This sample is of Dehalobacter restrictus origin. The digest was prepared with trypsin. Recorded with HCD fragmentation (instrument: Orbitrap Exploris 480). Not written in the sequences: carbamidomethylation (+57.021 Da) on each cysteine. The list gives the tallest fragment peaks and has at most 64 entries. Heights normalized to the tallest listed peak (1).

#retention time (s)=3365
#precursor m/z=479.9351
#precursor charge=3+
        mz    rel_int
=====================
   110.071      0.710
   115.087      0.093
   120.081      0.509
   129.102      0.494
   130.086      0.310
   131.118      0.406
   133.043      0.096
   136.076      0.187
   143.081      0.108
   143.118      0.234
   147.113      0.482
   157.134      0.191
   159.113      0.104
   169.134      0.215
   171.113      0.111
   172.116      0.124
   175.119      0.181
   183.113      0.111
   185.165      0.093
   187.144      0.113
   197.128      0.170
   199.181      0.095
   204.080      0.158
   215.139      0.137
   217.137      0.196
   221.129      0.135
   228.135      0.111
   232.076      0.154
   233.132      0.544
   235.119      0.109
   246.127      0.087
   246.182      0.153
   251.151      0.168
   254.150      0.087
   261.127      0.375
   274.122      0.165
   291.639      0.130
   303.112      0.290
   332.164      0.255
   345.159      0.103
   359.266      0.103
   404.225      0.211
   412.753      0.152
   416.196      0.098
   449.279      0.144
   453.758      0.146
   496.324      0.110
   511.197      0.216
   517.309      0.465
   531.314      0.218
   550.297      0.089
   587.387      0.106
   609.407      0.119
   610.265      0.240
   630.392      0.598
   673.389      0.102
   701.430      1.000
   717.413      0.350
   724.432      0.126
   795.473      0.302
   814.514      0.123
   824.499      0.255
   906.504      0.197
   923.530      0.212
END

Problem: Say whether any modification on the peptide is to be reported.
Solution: Negative.

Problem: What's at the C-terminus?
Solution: That is lysine (K).

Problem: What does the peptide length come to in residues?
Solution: Its length is 13 residues.

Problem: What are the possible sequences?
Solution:
* LCAAVQADLHLVK (99%)

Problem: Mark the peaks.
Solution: 147.113 -> y1; 246.182 -> y2; 359.266 -> y3; 496.324 -> y4; 609.407 -> y5; 724.432 -> y6; 795.473 -> y7; 923.530 -> y8; 274.122 -> b2; 345.159 -> b3; 416.196 -> b4; 129.102 -> y1-H2O; 130.086 -> y1-NH3; 906.504 -> y8-NH3; 453.758 -> y8-NH3++; 246.127 -> a2; 303.112 -> internal CAA; 110.071 -> immonium H; 133.043 -> immonium C(cam)